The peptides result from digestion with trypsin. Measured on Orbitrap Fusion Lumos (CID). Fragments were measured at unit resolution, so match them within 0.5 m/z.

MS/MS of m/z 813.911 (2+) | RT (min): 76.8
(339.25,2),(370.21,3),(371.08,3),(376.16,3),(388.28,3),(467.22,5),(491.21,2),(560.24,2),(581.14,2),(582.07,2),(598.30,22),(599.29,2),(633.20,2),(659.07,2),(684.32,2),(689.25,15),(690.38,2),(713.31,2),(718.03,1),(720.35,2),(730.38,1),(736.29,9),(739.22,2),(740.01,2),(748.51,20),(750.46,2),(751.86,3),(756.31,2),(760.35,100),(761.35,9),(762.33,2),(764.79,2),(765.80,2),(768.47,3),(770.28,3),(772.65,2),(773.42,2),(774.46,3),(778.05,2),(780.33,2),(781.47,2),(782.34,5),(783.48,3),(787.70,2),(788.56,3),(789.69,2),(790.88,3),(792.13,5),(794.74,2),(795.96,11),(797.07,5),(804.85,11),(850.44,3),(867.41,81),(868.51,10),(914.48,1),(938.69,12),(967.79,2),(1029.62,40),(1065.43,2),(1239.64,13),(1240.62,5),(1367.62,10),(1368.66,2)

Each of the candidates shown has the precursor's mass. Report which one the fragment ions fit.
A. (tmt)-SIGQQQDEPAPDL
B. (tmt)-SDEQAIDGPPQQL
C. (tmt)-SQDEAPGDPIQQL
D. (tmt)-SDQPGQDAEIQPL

Option C, (tmt)-SQDEAPGDPIQQL. The matched b and y ions number 1 for A, 8 for B, 13 for C and 2 for D.

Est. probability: 0.99
Matched peaks:
y3-H2O: 370.21
y3-NH3: 371.08
y3: 388.28
y5: 598.30
y5 13C: 599.29
b4: 689.25
b4 13C: 690.38
b5: 760.35
b5 13C: 761.35
y7: 770.28
parent-H2O 2+: 804.85
y8-NH3: 850.44
y8: 867.41
y8 13C: 868.51
y9: 938.69
b8: 1029.62
b10: 1239.64
b10 13C: 1240.62
b11: 1367.62
b11 13C: 1368.66